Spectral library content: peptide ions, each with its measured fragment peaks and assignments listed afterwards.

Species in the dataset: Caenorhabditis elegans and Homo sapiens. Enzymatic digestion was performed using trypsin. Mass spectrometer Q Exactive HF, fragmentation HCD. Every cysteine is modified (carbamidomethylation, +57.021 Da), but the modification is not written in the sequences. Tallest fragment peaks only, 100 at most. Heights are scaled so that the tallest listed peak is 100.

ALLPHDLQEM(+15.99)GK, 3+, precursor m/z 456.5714
101.071;13 = Q immonium
102.055;16 = E immonium
104.053;9 = M immonium
110.072;87 = H immonium
115.087;8
120.081;31
125.107;14
129.066;11
129.103;59 = y1-H2O
130.087;33 = y1-NH3
136.076;37
141.102;9
142.123;46
143.082;17
147.113;68 = y1
152.070;13
152.107;22
156.077;27
157.134;90 = a2
159.076;8
166.060;15
169.097;12
169.133;21
171.113;10
173.129;23
175.119;36
183.113;15
183.149;14
185.129;36 = b2
185.165;19
186.124;24 = y2-H2O
187.071;17
187.108;9 = y2-NH3
187.144;100
191.085;11
197.128;41
199.180;27
201.123;30
204.134;15 = y2
210.043;8
211.143;12
213.087;9
213.160;21
215.139;73
217.136;25
228.134;10
229.118;11
235.120;30
242.149;11
243.108;10
243.134;8
244.165;15
245.077;9
246.181;29
251.102;11
253.092;10
260.197;14
268.128;10
281.114;10
286.142;8
286.176;17
287.172;9 = y3-CH4SO
314.172;45
317.219;27
352.151;22
362.170;9
380.182;8
381.189;8
399.233;8
405.715;13
416.220;9
434.209;8
451.219;28
452.223;29
459.247;9
487.223;52 = y8 2+
492.214;11
496.276;14
497.286;18
503.751;22 = y9-CH4SO 2+
530.282;11
534.259;12
535.753;26 = y9 2+
538.341;14
569.342;8
580.274;11
597.327;24
598.329;43
600.336;14
627.335;69
693.354;12
696.393;26
697.396;78
721.356;10 = y6
772.383;14 = y7-CH4SO
797.441;10
798.449;66
799.431;14
808.413;11
836.377;16 = y7
P(correct): 99%

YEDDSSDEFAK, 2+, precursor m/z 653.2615
91.055;2
101.072;2
102.056;5 = E immonium
110.072;2
112.051;2
119.049;2
120.081;2 = F immonium
129.066;1
129.103;8 = y1-H2O
130.086;5 = y1-NH3
133.061;3
136.076;100 = Y immonium
138.055;1
141.066;2
147.044;3
147.113;11 = y1
152.057;1
156.077;1
158.092;5
168.065;1
169.097;1
172.072;1
175.119;2
186.088;5
202.087;6
203.067;2 = DS internal
207.115;1
210.057;3
212.103;1
215.139;2
218.150;8 = y2
220.095;1
223.109;1
227.066;3 = ED-H2O internal
231.061;2 = DD internal
240.097;2
243.109;2
244.092;3
245.077;3 = ED internal
246.182;1
247.106;1
258.144;1
265.118;42 = a2
293.113;13 = b2
293.147;2
302.718;1
318.093;1 = DDS internal
332.107;2 = SDE internal
342.091;1
350.107;1
355.652;2
357.150;1
358.159;2
365.218;9 = y3
387.114;2
392.146;2 = DEF internal
401.132;1
408.141;3 = b3
412.255;2
414.270;3
419.142;2 = SSDE internal
429.124;2
476.245;1 = y4-H2O
494.259;5 = y4
520.151;1
534.168;1
609.288;3 = y5
631.184;1
635.304;1
643.809;3
649.197;2
696.324;5 = y6
719.351;3
760.232;2
778.252;2
783.354;7 = y7
796.251;2
803.399;1
809.363;1
820.404;1
880.392;2
892.146;1
898.384;5 = y8
995.390;2 = y9-H2O
1013.410;17 = y9
1109.503;1
1124.436;3 = y10-H2O
1125.459;1
1142.447;6 = y10
P(correct): 99%

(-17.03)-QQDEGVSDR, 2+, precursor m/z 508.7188
72.081;15 = V immonium
74.061;4
84.045;17 = a1
84.081;24
86.097;57
86.103;4
87.056;7
88.040;20 = D immonium
101.072;8 = Q immonium
102.048;4
102.056;10 = E immonium
110.071;20
112.087;5 = R-NH3 immonium
115.087;4
116.071;3
120.080;15
127.098;3
128.071;5
128.082;100
129.066;21
129.102;30
130.087;15
136.077;8
141.066;3
141.102;5
143.082;7
143.118;9
145.109;7
147.113;22
157.097;4
158.093;9 = y1-NH3
159.077;8
163.276;3
169.097;6
173.057;7
173.129;19
175.119;64 = y1
183.113;7
185.056;24
185.093;5
185.165;8
186.124;5
187.071;7
195.075;4
199.073;4
200.139;4
201.123;20
203.067;23
204.135;13
210.059;8
212.103;12 = a2
213.089;4
216.097;3
217.082;5
219.150;5
223.070;6 = b2-NH3
228.133;7
230.113;14 = y4-NH3 2+
231.061;39
234.146;9
240.098;26 = b2
240.136;4
244.093;18
245.077;10
247.144;4
262.141;6
273.121;4 = y2-NH3
274.103;7
284.086;5 = DEG-H2O internal
290.146;10 = y2
298.069;3
302.098;10 = DEG internal
302.714;4
317.217;6
328.076;5
338.097;5 = b3-NH3
346.088;41
349.666;5
355.125;17 = b3
360.152;5 = y3-NH3
377.178;42 = y3
385.180;4
387.199;9
395.157;5
413.167;4
444.219;7
476.248;4 = y4
485.936;3
490.236;4
503.283;8
513.249;6
533.268;36 = y5
558.265;8
574.322;10
588.273;12
644.298;7 = y6-H2O
662.313;7 = y6
685.349;7
777.337;11 = y7
805.389;6
P(correct): 99%